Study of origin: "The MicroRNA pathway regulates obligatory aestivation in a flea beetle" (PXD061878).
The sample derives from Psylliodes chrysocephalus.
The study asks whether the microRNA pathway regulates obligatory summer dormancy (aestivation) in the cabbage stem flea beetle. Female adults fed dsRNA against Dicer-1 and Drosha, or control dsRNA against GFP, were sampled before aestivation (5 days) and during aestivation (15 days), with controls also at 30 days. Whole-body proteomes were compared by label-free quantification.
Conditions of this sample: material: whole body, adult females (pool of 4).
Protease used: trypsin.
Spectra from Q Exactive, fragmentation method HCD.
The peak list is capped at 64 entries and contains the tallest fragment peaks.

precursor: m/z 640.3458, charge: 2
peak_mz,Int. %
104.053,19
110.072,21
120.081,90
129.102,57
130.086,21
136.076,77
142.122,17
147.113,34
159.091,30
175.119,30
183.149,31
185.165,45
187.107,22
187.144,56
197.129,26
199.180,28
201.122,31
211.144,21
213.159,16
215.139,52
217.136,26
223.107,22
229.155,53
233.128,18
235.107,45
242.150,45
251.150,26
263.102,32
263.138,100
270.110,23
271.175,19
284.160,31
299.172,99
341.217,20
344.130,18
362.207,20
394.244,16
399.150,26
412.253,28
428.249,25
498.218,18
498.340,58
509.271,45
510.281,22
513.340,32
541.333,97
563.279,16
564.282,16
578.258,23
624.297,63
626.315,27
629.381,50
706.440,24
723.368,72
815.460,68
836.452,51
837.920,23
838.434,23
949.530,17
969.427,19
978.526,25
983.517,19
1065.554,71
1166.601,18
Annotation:
136.08 Imm-Y
1065.55 y8+
815.46 y6+
498.34 y4+
187.14 a2+
215.14 b2+
629.38 y5+
284.16 b3-H2O+
175.12 y1+
159.09 Imm-W
197.13 b2-H2O+
978.53 y7+
271.18 y2-NH3+
104.05 Imm-M
1166.60 y9+
Putative peptide: ITSYWMPLIR (high, 99%)
Error: -1.9 ppm
Intensity explained: 27%
Neutral mass: 1278.677 Da
Order taken from the database: P7-I9